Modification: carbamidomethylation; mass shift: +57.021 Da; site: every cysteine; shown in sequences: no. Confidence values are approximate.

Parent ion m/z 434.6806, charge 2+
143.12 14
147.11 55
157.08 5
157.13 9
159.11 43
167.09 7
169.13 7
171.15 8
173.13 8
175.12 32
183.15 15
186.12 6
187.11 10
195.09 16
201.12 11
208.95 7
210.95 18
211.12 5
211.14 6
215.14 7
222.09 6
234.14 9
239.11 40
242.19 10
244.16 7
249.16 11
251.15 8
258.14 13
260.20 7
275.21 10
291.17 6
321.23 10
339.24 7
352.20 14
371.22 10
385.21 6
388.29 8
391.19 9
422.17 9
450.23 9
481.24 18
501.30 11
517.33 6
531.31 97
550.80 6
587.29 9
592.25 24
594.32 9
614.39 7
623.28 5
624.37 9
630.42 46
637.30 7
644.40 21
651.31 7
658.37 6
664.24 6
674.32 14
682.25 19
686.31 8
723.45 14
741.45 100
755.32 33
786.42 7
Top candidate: SVEMCDK
Probability correct: 50%
Lower-ranked matches: none
Assignments: 147.11 (y1), 159.11 (a2), 682.25 (y5), 187.11 (b2), 422.17 (y3), 664.24 (y5-H2O)

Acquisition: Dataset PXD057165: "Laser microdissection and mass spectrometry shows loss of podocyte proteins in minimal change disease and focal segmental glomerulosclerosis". The sample under study is from Homo sapiens. Sample conditions: material: kidney glomeruli (laser-microdissected, FFPE biopsy); clinical group: membranous nephropathy. Digestion protease: trypsin. For these measurements the instrument was Q Exactive.